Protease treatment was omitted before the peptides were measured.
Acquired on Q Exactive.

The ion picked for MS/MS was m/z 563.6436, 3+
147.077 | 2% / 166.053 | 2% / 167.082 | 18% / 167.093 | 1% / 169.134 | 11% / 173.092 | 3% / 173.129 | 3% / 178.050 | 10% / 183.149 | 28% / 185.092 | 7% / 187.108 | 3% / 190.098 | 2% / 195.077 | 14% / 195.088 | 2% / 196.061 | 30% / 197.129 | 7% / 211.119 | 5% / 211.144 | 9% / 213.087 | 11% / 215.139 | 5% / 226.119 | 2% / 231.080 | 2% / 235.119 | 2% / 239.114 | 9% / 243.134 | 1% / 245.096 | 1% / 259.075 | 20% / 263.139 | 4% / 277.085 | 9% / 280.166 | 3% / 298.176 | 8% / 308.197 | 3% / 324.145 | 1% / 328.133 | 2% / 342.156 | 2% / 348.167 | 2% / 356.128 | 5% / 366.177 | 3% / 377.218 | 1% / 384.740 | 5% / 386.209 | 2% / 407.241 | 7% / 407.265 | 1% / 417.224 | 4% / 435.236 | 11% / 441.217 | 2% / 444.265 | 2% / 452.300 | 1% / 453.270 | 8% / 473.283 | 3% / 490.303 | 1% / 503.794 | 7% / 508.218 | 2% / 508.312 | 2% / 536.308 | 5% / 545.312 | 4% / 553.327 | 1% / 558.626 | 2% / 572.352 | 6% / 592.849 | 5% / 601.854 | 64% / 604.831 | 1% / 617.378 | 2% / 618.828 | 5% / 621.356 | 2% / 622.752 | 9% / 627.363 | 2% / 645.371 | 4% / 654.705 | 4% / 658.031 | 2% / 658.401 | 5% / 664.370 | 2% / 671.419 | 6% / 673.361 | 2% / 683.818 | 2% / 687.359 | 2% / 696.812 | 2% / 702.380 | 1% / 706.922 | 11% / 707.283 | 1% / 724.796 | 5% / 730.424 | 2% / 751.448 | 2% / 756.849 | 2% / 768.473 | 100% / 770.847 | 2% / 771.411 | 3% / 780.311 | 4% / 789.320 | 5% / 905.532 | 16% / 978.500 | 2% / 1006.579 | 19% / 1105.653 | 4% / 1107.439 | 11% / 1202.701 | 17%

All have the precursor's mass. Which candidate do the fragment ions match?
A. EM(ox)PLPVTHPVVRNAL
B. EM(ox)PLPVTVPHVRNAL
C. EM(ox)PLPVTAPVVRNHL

(A)
A count of matched b and y ions gives 16 for A, 13 for B and 11 for C.

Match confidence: 99%
Annotation:
y4	473.283
y5	572.352
y6	671.419
y7	768.473
y7²⁺	384.740
y8	905.532
y8²⁺	453.270
y9	1006.579
y9²⁺	503.794
y10	1105.653
y10²⁺	553.327
y11	1202.701
y11²⁺	601.854
y12²⁺	658.401
y13²⁺	706.922
b2	277.085
y7-NH3	751.448
y11-H2O²⁺	592.849
b2-CH4SO	213.087
b2-H2O	259.075
b3-H2O	356.128
internal-PV-CO	169.134
internal-PL-CO	183.149
internal-PV	197.129
internal-TH-CO	211.119
internal-PL	211.144
internal-HP	235.119
internal-TH	239.114
internal-M(ox)P	245.096
internal-PVT-H2O	280.166
internal-PVT	298.176
internal-PLP	308.197
internal-PLPV	407.265
internal-PVTH	435.236
internal-PVVR	452.300
internal-PLPVT	508.312
internal-PLPVTH	645.371